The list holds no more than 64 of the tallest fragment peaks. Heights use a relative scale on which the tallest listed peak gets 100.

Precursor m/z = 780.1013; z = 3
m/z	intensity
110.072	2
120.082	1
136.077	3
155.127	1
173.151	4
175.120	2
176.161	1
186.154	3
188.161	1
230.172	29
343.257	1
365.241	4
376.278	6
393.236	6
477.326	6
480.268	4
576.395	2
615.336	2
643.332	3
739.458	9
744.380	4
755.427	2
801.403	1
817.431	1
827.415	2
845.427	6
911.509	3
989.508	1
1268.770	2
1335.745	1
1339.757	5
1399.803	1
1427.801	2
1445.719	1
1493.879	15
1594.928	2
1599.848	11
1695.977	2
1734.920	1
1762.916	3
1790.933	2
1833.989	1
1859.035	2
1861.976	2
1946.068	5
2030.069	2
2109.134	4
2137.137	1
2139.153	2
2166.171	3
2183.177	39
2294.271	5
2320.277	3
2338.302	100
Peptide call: [TMT6plex]-YSYTTPQK[TMT6plex]GDYVTK[TMT6plex] [99%]
Formula: C99[13C]12H171N20[15N]3O31 | Calculated mass: 2337.2825 Da | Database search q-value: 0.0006 | Taxon: Cupriavidus necator | Neutral mass: 2337.282 Da
Assignments: 136.077 -> imm Y | 230.172 -> intact tag | 365.241 -> a1+ | 376.278 -> y1+ | 393.236 -> b1+ | 477.326 -> y2+ | 480.268 -> b2+ | 576.395 -> y3+ | 615.336 -> a3+ | 643.332 -> b3+ | 739.458 -> y4+ | 744.380 -> b4+ | 755.427 -> int(PQK[TMT6plex]GD) | 817.431 -> a5+ | 827.415 -> b5-H2O+ | 845.427 -> b5+ | 911.509 -> y6+ | 1268.770 -> y7+ | 1399.803 -> a8+ | 1427.801 -> b8+ | 1493.879 -> y9+ | 1594.928 -> y10+ | 1599.848 -> b10+ | 1695.977 -> y11+ | 1734.920 -> a11+ | 1762.916 -> b11+ | 1833.989 -> a12+ | 1859.035 -> y12+ | 1861.976 -> b12+ | 1946.068 -> y13+ | 2338.302 -> precursor+

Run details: Biological source: Cupriavidus necator H16. Proteolytic enzyme: trypsin. Instrument of acquisition: Q Exactive. Charge deconvolution was applied to those fragments whose charge was readable.